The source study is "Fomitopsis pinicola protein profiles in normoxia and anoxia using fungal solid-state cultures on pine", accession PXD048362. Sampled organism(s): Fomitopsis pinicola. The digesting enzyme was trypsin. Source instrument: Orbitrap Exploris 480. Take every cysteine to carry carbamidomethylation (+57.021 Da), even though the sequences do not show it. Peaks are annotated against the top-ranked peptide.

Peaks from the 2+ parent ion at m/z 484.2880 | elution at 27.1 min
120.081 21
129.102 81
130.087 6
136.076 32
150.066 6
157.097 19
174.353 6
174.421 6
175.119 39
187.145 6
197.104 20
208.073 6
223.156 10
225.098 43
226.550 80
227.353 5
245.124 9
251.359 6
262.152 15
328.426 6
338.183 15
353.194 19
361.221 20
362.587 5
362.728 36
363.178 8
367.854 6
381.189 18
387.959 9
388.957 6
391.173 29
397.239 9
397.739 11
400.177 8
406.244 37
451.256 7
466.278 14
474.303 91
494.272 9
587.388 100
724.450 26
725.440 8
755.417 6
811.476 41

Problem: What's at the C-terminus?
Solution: The residue is arginine (R).

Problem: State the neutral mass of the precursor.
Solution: Taking the proton mass 1.00728 off the m/z and then multiplying by 2 gives 966.561 Da.

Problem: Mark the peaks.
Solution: 129.102 (a2), 157.097 (b2), 175.119 (y1), 197.104 (SH-CO internal), 225.098 (SH internal), 245.124 (y2-NH3), 262.152 (y2), 338.183 (SHI internal), 353.194 (a4), 361.221 (y3), 362.728 (y6²⁺), 363.178 (b4-H2O), 381.189 (b4), 406.244 (y7²⁺), 466.278 (a5), 474.303 (y4), 494.272 (b5), 587.388 (y5), 724.450 (y6), 811.476 (y7)

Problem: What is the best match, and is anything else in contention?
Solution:
1) GVSHILVSR (0.99)

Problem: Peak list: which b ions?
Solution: b2, b4 and b5.

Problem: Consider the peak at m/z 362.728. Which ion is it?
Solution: The signal at m/z 362.728 is annotated y6²⁺: the last 6 residues (HILVSR), charge 2+.